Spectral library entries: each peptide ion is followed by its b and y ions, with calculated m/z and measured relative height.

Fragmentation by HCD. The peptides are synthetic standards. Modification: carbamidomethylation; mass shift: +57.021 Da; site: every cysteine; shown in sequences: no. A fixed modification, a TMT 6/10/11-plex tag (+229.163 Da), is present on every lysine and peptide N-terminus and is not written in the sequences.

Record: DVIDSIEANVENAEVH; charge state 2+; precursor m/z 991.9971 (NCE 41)
[156.077, 100] <y1>
[255.145, 21] <y2>
[345.197, 38] <b1>
[384.188, 3] <y3>
[444.266, 30] <b2>
[455.225, 3] <y4>
[557.350, 18] <b3>
[569.268, 2] <y5>
[672.377, 49] <b4>
[759.409, 47] <b5>
[872.493, 19] <b6>
[1001.535, 22] <b7>
[1072.572, 11] <b8>
[1186.615, 10] <b9>
[1285.684, 2] <b10>
[1414.726, 1] <b11>

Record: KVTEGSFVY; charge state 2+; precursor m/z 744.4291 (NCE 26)
[182.081, 1] <y1>
[281.150, 3] <y2>
[458.797, 6] <b4^2>
[487.308, 2] <b5^2>
[530.824, 18] <b6^2>
[587.428, 2] <b1>
[604.358, 79] <b7^2>
[653.892, 100] <b8^2>
[686.497, 1] <b2>
[916.587, 1] <b4>
[973.608, 1] <b5>
[1060.640, 3] <b6>
[1207.709, 4] <b7>

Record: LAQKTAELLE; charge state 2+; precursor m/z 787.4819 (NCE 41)
[148.060, 5] <y1>
[261.145, 7] <y2>
[343.254, 47] <b1>
[414.291, 33] <b2>
[500.831, 32] <b5^2>
[536.350, 43] <b6^2>
[542.350, 26] <b3>
[600.871, 100] <b7^2>
[657.413, 15] <b8^2>
[713.955, 2] <b9^2>
[899.608, 3] <b4>
[1000.656, 2] <b5>
[1032.614, 2] <y7>
[1071.693, 1] <b6>
[1160.672, 2] <y8>
[1200.735, 3] <b7>
[1231.710, 2] <y9>

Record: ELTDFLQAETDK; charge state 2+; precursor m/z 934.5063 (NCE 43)
[359.213, 78] <b1>
[376.276, 69] <y1>
[472.297, 29] <b2>
[491.303, 11] <y2>
[573.345, 13] <b3>
[592.350, 16] <y3>
[688.371, 100] <b4>
[721.393, 10] <y4>
[792.430, 13] <y5>
[835.440, 32] <b5>
[948.524, 15] <b6>
[1033.573, 4] <y7>
[1076.583, 10] <b7>
[1147.620, 4] <b8>
[1180.641, 4] <y8>
[1276.662, 2] <b9>
[1295.668, 1] <y9>
[1396.716, 1] <y10>
[1492.737, 1] <b11>